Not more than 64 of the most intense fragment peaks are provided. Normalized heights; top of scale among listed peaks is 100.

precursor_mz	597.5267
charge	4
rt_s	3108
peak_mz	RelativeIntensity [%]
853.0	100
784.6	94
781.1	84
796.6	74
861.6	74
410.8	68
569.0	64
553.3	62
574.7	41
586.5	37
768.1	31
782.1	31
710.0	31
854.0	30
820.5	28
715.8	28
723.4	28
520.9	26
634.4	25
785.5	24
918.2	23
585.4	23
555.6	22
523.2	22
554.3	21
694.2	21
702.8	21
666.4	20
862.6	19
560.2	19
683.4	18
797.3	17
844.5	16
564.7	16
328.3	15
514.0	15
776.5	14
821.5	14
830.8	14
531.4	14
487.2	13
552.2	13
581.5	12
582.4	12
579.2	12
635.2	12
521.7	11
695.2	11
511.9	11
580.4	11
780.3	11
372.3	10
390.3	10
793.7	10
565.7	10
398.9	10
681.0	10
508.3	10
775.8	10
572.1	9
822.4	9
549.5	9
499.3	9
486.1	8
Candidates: {"DQKDPVIGPEWTYPGIYENK, carrying a calcium ion in place of two protons (+37.947 Da) at an undetermined site": 0.90}
Source protein: Uncharacterized protein (Tb08.26N11.330, Q581Z4); Residues: 92-111; Organism: Trypanosoma brucei
Peaks accounted for: {"372.3": "b3 or y3-H2O", "390.3": "y3", "398.9": "b7^2+", "410.8": "y7^2+", "487.2": "b4", "553.3": "y4", "554.3": "y4 isotope", "666.4": "y5", "683.4": "b6", "702.8": "b12^2+", "723.4": "y6", "768.1": "y12^2+", "784.6": "b13^2+", "796.6": "y13^2+ or b7", "820.5": "y7", "821.5": "y7 isotope", "853.0": "y14^2+", "861.6": "b15^2+", "918.2": "b16^2+"}

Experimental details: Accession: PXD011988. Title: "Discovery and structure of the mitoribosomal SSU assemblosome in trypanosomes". Taxon: Trypanosoma brucei brucei TREU927. The sample: strain: TREU927; material: affinity-purified mitoribosomal small subunit assembly intermediate. The protease here was trypsin. Instrument = LTQ Orbitrap Elite. The fragment scans are low resolution (about ±0.5 m/z).